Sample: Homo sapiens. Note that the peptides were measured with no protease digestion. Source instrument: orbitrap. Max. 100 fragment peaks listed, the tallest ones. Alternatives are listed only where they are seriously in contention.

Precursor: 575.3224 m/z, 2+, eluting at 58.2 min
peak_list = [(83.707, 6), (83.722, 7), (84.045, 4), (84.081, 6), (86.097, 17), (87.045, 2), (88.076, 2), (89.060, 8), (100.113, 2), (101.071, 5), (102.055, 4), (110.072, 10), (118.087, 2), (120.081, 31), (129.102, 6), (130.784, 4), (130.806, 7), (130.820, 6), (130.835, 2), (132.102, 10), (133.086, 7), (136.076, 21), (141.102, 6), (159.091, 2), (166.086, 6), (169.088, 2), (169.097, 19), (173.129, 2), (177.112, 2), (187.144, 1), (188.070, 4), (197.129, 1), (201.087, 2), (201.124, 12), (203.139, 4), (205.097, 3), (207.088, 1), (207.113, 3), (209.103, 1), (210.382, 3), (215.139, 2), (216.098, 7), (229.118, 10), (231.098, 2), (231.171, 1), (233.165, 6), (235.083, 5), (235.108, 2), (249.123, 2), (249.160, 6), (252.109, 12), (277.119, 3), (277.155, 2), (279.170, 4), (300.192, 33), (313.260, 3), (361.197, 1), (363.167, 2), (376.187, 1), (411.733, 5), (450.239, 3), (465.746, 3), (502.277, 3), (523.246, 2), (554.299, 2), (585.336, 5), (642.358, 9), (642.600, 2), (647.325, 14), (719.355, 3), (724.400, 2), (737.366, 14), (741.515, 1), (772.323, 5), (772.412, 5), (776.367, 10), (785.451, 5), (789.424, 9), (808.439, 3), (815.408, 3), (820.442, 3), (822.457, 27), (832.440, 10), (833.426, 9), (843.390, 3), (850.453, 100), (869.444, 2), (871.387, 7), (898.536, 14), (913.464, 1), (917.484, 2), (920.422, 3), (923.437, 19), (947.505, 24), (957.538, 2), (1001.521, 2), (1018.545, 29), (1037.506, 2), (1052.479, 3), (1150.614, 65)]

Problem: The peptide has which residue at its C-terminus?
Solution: L/I, that is, leucine or isoleucine.

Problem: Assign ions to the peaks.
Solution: 850.45 [b7] | 300.19 [y3] | 1018.55 [b9] | 822.46 [a7] | 947.51 [b8] | 86.10 [imm L/I] | 737.37 [b6] | 898.54 [y8] | 252.11 [b2] | 132.10 [y1] | 110.07 [imm H] | 832.44 [b7-18] | 833.43 [b7-17] | 785.45 [y7] | 235.08 [b2-17] | 102.06 [imm E] | 203.14 [y2] | 84.05 [imm E-18] | 465.75 [b8-17(2+)] | 719.36 [b6-18] | 1001.52 [b9-17]

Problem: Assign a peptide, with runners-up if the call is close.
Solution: NHIRESLPAL - 0.99